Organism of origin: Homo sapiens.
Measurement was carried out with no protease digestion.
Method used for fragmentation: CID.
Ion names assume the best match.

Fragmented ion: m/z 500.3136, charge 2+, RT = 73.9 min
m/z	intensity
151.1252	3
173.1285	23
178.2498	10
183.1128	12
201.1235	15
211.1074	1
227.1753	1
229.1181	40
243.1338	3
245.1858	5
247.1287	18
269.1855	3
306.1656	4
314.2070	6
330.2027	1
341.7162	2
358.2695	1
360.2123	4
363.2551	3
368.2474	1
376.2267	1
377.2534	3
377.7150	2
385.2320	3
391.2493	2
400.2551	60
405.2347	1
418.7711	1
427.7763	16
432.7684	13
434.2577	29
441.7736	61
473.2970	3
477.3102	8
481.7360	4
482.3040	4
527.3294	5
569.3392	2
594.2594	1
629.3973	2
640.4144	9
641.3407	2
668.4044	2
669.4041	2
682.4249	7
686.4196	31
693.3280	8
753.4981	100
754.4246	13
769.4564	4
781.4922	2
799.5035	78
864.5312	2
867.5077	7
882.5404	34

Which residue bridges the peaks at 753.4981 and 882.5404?
gap=129.0423; residue=glutamate (E); residue mass=129.0426

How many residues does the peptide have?
Length: 9 residues.

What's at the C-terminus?
Residue: valine (V).

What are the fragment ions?
y2 at 247.13; y3 at 360.21; y4 at 473.30; y5 at 629.40; y6 at 686.42; y7 at 799.50; y7 2+ at 400.26; b2 at 201.12; b3 at 314.21; b5 at 527.33; b6 at 640.41; b7 at 753.50; b7 2+ at 377.25; b8 at 882.54; b8 2+ at 441.77; y2-H2O at 229.12; y6-H2O at 668.40; y7-H2O at 781.49; y7-H2O 2+ at 391.25; b2-H2O at 183.11; b7-H2O 2+ at 368.25; b8-H2O at 864.53; b8-H2O 2+ at 432.77; a2 at 173.13; int(II) at 227.18; int(LE) at 243.13

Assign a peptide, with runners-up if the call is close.
#1 SIIGRLLEV (prob. 0.99)

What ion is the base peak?
The peak at m/z 753.4981 is the ion b7, which here means the first 7 residues (SIIGRLL), charge 1+.

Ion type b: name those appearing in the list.
b2, b3, b5, b6, b7 and b8.

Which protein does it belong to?
Serine/threonine-protein phosphatase PP1-alpha catalytic subunit (PPP1CA, P62136), residues 11 to 19.

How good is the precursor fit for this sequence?
theoretical_mz=500.3135; error=+0.2 ppm.